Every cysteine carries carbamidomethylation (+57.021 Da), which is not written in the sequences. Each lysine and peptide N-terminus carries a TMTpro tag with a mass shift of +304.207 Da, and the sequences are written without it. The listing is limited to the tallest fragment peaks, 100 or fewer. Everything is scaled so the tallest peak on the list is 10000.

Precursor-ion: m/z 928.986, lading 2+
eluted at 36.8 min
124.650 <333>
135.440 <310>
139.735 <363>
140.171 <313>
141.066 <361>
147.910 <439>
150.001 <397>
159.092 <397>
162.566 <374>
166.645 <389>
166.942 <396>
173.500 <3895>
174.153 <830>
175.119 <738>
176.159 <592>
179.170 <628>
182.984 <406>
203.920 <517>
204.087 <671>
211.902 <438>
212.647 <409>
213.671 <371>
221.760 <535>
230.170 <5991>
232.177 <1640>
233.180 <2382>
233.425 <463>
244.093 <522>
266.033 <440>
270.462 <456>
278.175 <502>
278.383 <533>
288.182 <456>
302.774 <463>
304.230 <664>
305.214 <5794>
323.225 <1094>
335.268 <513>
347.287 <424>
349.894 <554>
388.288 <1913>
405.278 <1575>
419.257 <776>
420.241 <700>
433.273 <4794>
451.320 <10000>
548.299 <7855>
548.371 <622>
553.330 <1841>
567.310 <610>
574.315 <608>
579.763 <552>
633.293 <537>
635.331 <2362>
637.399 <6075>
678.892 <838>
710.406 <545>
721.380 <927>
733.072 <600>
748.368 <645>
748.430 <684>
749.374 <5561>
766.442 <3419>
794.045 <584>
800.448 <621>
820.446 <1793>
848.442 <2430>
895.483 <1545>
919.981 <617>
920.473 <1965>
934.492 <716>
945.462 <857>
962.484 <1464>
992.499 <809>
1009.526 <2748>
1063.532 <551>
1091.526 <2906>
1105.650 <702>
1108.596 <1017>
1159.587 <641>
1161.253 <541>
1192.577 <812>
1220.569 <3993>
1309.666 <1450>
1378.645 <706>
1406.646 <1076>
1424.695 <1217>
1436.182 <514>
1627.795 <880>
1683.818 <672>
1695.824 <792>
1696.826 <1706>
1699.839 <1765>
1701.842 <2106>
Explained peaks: W immonium = 159.092, int(NE) = 244.093, intact tag = 305.214, a1 = 405.278, b1 = 433.273, y1 = 451.320, b2 = 548.299, b3 = 635.331, y2 = 637.399, a4 = 721.380, y3-H2O = 748.430, b4 = 749.374, y3 = 766.442, a5 = 820.446, b5 = 848.442, y4 = 895.483, parent-H2O++ = 919.981, parent-NH3++ = 920.473, a6 = 934.492, b6-NH3 = 945.462, b6 = 962.484, y5-NH3 = 992.499, y5 = 1009.526, a7 = 1063.532, b7 = 1091.526, y6 = 1108.596, a8 = 1192.577, b8 = 1220.569, y8 = 1309.666, a9 = 1378.645, b9 = 1406.646, y9 = 1424.695
ID: QDSNVNEEWK [99%]
Explained intensity: 60% | Protein match: Phosphoinositide 3-kinase regulatory subunit 4 (Pik3r4, P0C0R5) | Location: 851-860 | Stretches of unproven order: none

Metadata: This one is from Rattus norvegicus. Recorded for this sample: material: whole brain. Digestion: trypsin. Data were collected with HCD fragmentation on Orbitrap Fusion.